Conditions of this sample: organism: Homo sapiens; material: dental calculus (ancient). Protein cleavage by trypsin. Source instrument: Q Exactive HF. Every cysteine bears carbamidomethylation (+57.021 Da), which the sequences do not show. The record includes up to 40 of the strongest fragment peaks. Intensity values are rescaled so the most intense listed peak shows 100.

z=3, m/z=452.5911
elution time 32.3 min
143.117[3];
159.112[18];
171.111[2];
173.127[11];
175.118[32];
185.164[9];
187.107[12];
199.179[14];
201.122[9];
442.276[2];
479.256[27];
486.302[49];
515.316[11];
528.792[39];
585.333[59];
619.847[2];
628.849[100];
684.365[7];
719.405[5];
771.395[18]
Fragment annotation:
175.118	y(1)
486.302	y(4)
479.256	y(8)^2+
528.792	y(9)^2+
585.333	y(10)^2+
628.849	y(11)^2+
187.107	b(2)
619.847	y(11)-18^2+
159.112	a(2)
143.117	internal VA-28
171.111	internal VA
173.127	internal SL-28
201.122	internal SL
Putative peptide: VSLVAERN[Deamidated]TPLR - 98%
Error: -4.0 ppm; Cleavages seen: 6 of 11; Order not shown by the fragments: A5-N8, T9-L11